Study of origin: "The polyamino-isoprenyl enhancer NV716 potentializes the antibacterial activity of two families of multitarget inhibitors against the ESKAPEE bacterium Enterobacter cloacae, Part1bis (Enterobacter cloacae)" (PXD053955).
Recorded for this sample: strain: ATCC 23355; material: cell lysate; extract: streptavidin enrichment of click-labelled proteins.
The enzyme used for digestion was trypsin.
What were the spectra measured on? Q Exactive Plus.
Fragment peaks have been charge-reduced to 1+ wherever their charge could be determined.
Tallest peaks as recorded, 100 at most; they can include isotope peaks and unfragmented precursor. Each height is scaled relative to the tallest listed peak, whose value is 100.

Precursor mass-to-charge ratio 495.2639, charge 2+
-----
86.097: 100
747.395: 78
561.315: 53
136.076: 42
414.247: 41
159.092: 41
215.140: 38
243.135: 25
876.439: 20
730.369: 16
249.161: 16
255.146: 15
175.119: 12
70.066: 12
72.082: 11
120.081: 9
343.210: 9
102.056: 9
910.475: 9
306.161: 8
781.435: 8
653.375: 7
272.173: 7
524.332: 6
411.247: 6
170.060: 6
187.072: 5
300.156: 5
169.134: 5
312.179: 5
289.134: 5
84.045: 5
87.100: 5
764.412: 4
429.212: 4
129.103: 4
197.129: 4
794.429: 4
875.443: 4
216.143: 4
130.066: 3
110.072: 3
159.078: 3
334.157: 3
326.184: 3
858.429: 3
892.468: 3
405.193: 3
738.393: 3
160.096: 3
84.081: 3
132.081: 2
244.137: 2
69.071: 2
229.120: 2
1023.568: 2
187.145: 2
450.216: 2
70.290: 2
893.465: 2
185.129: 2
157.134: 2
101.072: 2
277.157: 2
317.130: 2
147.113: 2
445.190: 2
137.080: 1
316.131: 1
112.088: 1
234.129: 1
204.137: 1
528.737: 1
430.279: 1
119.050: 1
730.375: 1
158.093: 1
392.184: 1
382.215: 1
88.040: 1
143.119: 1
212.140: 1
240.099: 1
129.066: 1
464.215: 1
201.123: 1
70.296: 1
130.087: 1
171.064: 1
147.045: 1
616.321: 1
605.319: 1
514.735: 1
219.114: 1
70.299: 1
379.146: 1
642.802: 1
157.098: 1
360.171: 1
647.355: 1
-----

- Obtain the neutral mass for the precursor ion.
  988.513 Da = 2 × (m/z − 1.00728).

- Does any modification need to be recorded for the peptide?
  None to report.

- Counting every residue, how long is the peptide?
  The peptide is 8 residues long.

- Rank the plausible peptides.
  IEWFAAPR, probability 0.99

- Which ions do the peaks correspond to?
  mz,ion
70.066,P immonium
84.045,E-H2O immonium
86.097,L/I immonium
87.100,L/I immonium iso1
102.056,E immonium
112.088,R-NH3 immonium
120.081,F immonium
158.093,y1-NH3
159.092,W immonium
160.096,W immonium iso1
175.119,y1
215.140,a2
216.143,a2 iso1
219.114,int. FA
243.135,b2
244.137,b2 iso1
255.146,y2-NH3
272.173,y2
306.161,int. WF-CO
316.131,int. EW
326.184,y3-NH3
334.157,int. WF
343.210,y3
405.193,int. WFA
414.247,y4
429.212,b3
561.315,y5
730.369,y6-NH3
747.395,y6
858.429,y7-H2O
876.439,y7

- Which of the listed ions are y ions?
  y1, y2, y3, y4, y5, y6 and y7.